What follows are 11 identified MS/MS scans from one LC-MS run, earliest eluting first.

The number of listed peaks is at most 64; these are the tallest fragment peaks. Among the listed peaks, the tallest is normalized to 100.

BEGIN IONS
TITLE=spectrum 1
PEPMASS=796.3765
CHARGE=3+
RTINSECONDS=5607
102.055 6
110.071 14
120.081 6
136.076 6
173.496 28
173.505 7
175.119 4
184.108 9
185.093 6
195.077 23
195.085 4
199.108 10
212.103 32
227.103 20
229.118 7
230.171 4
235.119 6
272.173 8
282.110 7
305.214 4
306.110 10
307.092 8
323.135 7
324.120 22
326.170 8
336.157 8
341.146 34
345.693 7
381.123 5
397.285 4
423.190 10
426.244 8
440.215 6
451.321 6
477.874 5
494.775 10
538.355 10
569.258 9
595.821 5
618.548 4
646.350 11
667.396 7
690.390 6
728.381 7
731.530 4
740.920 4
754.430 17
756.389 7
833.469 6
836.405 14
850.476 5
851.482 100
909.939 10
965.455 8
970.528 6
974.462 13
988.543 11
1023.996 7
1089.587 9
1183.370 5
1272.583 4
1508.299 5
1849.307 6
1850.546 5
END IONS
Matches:
1. NPEVEFC[+57.0215]GYTTTHPSESK[+304.2071]	0.99
Annotated peaks: 102.055 E immonium; 110.071 H immonium; 120.081 F immonium; 136.076 Y immonium; 184.108 a2; 185.093 internal PS; 195.077 b2-NH3; 199.108 internal PE-CO; 212.103 b2; 227.103 internal PE; 229.118 internal EV; 235.119 internal HP; 305.214 tag ion; 323.135 b3-H2O; 324.120 b3-NH3; 326.170 internal PEV; 341.146 b3; 381.123 internal C[+57.0215]GY; 423.190 b4-NH3; 426.244 y5(2+); 440.215 b4; 451.321 y1; 494.775 y6(2+); 538.355 y2; 569.258 b5; 595.821 y8(2+); 646.350 y9(2+); 667.396 y3; 754.430 y4; 756.389 y11(2+); 833.469 y5-H2O; 836.405 y12(2+); 851.482 y5; 909.939 y13(2+); 965.455 y14-H2O(2+); 970.528 y6-H2O; 974.462 y14(2+); 988.543 y6; 1023.996 y15(2+); 1089.587 y7

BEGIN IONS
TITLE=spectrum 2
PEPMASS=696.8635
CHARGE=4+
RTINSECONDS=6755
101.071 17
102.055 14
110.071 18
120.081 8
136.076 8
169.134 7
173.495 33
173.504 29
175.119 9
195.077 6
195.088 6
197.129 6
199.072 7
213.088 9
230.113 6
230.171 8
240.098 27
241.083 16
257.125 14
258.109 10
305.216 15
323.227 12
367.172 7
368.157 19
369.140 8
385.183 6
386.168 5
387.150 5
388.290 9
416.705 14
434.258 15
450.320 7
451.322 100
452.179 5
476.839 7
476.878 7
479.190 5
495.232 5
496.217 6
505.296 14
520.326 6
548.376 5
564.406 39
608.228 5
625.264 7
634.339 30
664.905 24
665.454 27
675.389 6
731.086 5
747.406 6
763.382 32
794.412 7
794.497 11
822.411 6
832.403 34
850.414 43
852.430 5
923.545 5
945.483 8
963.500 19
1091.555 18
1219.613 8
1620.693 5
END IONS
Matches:
1. [+304.2071]-EAEESLQQQQQEQEETLK[+304.2071] as its M+1 isotope	0.98
Annotated peaks: 101.071 Q immonium; 102.055 E immonium; 230.113 internal QE-CO; 240.098 internal QE-H2O; 257.125 internal QQ; 258.109 internal QE; 305.216 tag ion; 368.157 internal QQE-H2O; 369.140 internal EQE-H2O; 385.183 internal QQQ; 386.168 internal QQE; 387.150 internal EQE; 434.258 b1; 451.322 y1; 505.296 b2; 564.406 y2; 634.339 b3; 665.454 y3; 763.382 b4; 794.497 y4; 832.403 b5-H2O; 850.414 b5; 923.545 y5; 945.483 b6-H2O; 963.500 b6; 1091.555 b7; 1219.613 b8

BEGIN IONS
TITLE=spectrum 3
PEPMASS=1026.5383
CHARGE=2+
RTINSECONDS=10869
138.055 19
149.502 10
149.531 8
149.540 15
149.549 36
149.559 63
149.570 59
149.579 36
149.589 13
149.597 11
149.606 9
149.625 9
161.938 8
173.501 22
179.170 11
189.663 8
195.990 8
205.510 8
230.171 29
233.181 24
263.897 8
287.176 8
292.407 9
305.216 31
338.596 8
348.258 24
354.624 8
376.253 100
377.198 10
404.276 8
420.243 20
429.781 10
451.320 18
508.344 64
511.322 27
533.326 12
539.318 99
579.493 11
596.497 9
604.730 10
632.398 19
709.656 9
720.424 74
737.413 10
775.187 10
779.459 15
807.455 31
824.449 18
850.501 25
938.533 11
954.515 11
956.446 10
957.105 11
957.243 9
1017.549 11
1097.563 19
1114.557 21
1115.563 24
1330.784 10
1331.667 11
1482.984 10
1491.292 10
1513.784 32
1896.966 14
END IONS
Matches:
1. [+304.2071]-AYPTSIC[+57.0215]FSPDGK[+304.2071] as its M+1 isotope	0.99
Annotated peaks: 305.216 tag ion; 348.258 a1; 376.253 b1; 451.320 y1; 508.344 y2; 511.322 a2; 539.318 b2; 720.424 y4; 737.413 b4; 807.455 y5; 824.449 b5; 954.515 y6; 1097.563 b7; 1114.557 y7; 1115.563 y7 M+1; 1331.667 b9

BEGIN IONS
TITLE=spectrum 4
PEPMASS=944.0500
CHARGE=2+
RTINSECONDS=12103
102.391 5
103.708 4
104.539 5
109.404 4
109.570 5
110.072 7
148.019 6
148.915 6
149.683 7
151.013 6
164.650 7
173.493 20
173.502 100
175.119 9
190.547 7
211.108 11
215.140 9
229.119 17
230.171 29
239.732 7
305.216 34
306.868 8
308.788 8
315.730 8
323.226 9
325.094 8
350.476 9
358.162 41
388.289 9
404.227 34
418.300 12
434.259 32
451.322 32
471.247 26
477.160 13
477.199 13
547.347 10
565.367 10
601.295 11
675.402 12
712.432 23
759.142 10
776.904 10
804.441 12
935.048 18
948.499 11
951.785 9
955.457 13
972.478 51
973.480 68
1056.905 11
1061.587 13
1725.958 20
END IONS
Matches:
1. [+304.2071]-ELQESGLIFNK[+304.2071] as its M+1 isotope	0.99
Annotated peaks: 305.216 tag ion; 434.259 b1; 451.322 y1; 547.347 b2; 565.367 y2; 675.402 b3; 712.432 y3; 804.441 b4; 935.048 parent-NH3(2+); 948.499 b6; 1061.587 b7

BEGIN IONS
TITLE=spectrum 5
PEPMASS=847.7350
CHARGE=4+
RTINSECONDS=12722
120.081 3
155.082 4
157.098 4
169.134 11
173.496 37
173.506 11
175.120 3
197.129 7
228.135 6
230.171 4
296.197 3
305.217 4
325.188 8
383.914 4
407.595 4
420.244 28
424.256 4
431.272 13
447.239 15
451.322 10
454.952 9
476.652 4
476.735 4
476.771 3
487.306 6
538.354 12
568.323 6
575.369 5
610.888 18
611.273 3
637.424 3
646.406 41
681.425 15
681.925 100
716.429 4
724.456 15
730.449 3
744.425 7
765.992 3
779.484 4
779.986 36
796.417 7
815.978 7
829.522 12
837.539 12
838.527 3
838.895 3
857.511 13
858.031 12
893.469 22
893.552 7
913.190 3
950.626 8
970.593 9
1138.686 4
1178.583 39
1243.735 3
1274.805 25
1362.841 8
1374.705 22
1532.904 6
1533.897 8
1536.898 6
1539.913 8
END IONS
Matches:
1. [+304.2071]-K[+304.2071]AVQGGAAAPVVGAVQPVPGMPPMPQAPR as its M+1 isotope	0.98
Annotated peaks: 155.082 internal PG; 157.098 internal VG; 169.134 internal PV-CO; 175.120 y1; 197.129 internal PV; 228.135 internal VQ; 296.197 internal PVV; 305.217 tag ion; 325.188 internal VQP; 424.256 internal VQPV; 447.239 y8(2+); 568.323 y5; 575.369 b6(2+); 610.888 b7(2+); 611.273 internal PGMPPM; 646.406 b8(2+); 681.925 b9(2+); 730.449 b10(2+); 779.986 b11(2+); 796.417 y7; 829.522 b12(2+); 858.031 b13(2+); 893.469 y8; 893.552 b14(2+); 1178.583 y11; 1362.841 b9; 1374.705 y13

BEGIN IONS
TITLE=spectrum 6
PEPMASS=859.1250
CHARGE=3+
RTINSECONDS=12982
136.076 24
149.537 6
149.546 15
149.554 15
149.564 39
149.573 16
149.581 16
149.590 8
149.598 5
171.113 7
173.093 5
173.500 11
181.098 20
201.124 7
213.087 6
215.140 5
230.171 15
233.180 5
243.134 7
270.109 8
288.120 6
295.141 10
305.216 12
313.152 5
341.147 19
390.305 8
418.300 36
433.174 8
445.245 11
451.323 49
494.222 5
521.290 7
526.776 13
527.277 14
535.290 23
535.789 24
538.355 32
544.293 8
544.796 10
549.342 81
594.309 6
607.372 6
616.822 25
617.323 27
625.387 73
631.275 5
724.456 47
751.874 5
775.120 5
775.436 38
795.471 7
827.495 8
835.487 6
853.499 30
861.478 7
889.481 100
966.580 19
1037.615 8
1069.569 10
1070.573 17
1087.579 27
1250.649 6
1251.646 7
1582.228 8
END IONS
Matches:
1. [+304.2071]-LMPENPTYGETAIEVSSK[+304.2071] as its M+1 isotope	0.99
Annotated peaks: 136.076 Y immonium; 173.093 internal TA; 215.140 internal IE-CO; 243.134 internal IE; 270.109 internal GET-H2O; 288.120 internal GET; 295.141 internal NPT-H2O; 305.216 tag ion; 313.152 internal NPT; 341.147 internal PEN; 390.305 a1; 418.300 b1; 451.323 y1; 538.355 y2; 549.342 b2; 607.372 y3-H2O; 625.387 y3; 724.456 y4; 775.436 b4; 835.487 y5-H2O; 853.499 y5; 889.481 b5; 966.580 y6; 1037.615 y7; 1069.569 b7-H2O; 1070.573 b7-H2O M+1; 1087.579 b7; 1250.649 b8; 1251.646 b8 M+1

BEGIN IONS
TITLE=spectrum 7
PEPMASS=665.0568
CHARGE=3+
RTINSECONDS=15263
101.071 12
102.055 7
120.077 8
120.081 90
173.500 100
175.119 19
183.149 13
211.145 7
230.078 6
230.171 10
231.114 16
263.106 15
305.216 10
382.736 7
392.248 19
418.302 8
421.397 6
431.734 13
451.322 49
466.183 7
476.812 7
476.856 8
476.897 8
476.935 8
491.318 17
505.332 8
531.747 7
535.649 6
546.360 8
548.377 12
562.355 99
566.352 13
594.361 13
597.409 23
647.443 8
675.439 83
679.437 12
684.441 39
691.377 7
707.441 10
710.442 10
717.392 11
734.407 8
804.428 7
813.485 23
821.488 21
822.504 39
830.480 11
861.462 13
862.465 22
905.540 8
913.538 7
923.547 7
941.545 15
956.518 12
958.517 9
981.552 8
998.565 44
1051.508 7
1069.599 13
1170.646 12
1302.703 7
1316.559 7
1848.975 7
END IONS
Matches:
1. [+304.2071]-SVAIFTAGQESPIVLR as its M+1 isotope	0.99
Annotated peaks: 101.071 Q immonium; 102.055 E immonium; 120.081 F immonium; 175.119 y1; 183.149 internal PI-CO; 211.145 internal PI; 305.216 tag ion; 392.248 b1; 491.318 b2; 562.355 b3; 597.409 y5; 647.443 a4; 675.439 b4; 684.441 y6; 813.485 y7; 822.504 b5; 905.540 b6-H2O; 923.547 b6; 941.545 y8; 981.552 y9-NH3; 998.565 y9; 1069.599 y10; 1170.646 y11

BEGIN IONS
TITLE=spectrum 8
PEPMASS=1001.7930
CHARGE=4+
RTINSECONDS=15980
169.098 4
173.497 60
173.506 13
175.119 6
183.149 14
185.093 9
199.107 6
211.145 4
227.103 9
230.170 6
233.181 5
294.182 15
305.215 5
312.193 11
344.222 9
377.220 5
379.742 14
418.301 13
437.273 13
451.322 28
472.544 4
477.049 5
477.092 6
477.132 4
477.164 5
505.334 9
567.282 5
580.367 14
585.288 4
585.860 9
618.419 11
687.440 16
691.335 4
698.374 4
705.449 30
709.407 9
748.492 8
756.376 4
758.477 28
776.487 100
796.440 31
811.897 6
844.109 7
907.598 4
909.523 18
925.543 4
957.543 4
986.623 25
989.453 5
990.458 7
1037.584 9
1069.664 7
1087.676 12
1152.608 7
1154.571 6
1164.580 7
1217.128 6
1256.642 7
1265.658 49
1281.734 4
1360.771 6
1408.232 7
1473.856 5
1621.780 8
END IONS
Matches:
1. [+304.2071]-LSLSAPLTTN[+0.9840]GLPESTDSK[+304.2071]DSELQLSEEK[+304.2071] as its M+1 isotope	0.90
Annotated peaks: 169.098 internal AP; 183.149 internal PL-CO; 199.107 internal PE-CO; 211.145 internal PL; 227.103 internal PE; 294.182 internal PLT-H2O; 305.215 tag ion; 312.193 internal PLT; 418.301 b1; 451.322 y1; 505.334 b2; 580.367 y2; 585.288 internal PLTTN[+0.9840]G; 618.419 b3; 687.440 b4-H2O; 705.449 b4; 709.407 y3; 748.492 a5; 758.477 b5-H2O; 776.487 b5; 796.440 y4; 844.109 y17(3+); 909.523 y5; 957.543 y11(2+); 986.623 b7; 1037.584 y6; 1069.664 b8-H2O; 1087.676 b8; 1152.608 y15(2+); 1217.128 y16(2+); 1256.642 y17-H2O(2+); 1265.658 y17(2+); 1360.771 b11; 1408.232 y20(2+); 1473.856 b12

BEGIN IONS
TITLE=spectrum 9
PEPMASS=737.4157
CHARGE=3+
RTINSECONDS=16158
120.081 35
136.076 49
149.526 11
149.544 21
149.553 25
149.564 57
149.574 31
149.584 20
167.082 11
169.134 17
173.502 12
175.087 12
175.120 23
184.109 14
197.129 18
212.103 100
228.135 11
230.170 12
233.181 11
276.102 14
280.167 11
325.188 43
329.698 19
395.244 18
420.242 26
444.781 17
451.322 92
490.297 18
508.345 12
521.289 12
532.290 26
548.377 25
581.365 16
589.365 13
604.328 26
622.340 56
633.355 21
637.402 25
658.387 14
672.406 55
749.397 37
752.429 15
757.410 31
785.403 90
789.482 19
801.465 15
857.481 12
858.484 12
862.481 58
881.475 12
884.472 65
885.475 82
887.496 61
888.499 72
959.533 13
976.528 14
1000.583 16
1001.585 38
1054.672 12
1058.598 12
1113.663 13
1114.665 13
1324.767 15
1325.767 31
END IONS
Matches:
1. [+304.2071]-DTTYVPNLLSQPSSLIR as its M+2 isotope	0.99
Annotated peaks: 136.076 Y immonium; 175.120 y1; 325.188 internal PNL; 420.242 b1; 521.289 b2; 604.328 b3-H2O; 622.340 b3; 672.406 y6; 757.410 a4; 785.403 b4; 884.472 b5; 885.475 b5 M+1; 887.496 y8; 888.499 y8 M+1; 1000.583 y9; 1001.585 y9 M+1; 1113.663 y10; 1114.665 y10 M+1; 1324.767 y12; 1325.767 y12 M+1

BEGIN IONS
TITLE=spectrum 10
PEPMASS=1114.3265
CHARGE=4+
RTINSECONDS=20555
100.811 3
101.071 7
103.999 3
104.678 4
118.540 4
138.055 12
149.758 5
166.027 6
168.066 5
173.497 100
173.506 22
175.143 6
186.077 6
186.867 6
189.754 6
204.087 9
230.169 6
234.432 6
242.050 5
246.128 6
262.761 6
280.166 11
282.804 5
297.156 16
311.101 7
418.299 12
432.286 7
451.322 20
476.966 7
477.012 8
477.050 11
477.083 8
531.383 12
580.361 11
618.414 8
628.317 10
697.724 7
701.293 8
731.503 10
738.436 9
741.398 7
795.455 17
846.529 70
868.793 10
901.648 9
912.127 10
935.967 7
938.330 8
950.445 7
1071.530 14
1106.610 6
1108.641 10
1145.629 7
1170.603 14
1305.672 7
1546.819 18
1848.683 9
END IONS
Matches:
1. [+304.2071]-IISLDPSDC[+57.0215]LQPLSMQALPAQPESLC[+57.0215]IVEM[+15.9949]GGTEK[+304.2071] as its M+2 isotope	0.85
Annotated peaks: 101.071 Q immonium; 297.156 internal PAQ; 418.299 b1; 451.322 y1; 531.383 b2; 580.361 y2; 618.414 b3; 628.317 internal PLSMQA; 701.293 internal PSDC[+57.0215]LQ; 731.503 b4; 738.436 y4; 795.455 y5; 846.529 b5; 1071.530 y7; 1106.610 y8-CH4SO; 1145.629 b8; 1170.603 y8; 1305.672 b9; 1546.819 b11

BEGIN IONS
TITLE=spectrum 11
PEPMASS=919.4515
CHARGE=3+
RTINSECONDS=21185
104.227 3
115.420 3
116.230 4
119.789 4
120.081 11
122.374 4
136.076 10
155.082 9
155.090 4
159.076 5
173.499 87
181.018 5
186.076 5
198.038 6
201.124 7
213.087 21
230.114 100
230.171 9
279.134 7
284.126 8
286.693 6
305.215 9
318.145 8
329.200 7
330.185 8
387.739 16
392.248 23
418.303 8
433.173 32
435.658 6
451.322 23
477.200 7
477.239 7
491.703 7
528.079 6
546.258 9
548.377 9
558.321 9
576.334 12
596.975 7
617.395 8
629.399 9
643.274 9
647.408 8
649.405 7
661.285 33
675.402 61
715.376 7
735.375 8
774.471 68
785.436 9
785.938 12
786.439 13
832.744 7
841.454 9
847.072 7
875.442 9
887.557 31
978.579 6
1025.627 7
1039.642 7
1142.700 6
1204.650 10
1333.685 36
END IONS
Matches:
1. [+304.2071]-SPSVVISDDEPGYDLDLFC[+57.0215]IPN	0.90
Annotated peaks: 120.081 F immonium; 136.076 Y immonium; 155.082 internal PG; 201.124 internal IS; 213.087 y2-NH3; 230.114 y2; 284.126 internal EPG; 305.215 tag ion; 318.145 internal PGY; 392.248 b1; 433.173 internal PGYD; 546.258 internal PGYDL; 558.321 b3-H2O; 576.334 b3; 647.408 a4; 661.285 internal PGYDLD; 675.402 b4; 774.471 b5; 887.557 b6; 1204.650 b9; 1333.685 b10

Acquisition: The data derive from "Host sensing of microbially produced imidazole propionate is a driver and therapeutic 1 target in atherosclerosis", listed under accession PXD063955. The sample comes from Mus musculus. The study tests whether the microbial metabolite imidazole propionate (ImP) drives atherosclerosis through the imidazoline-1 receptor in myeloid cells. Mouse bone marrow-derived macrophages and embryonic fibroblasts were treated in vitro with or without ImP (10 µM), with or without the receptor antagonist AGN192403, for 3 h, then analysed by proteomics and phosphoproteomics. Proteolysis was carried out with trypsin. Peptides were fragmented with HCD and the spectra were recorded on Orbitrap Fusion.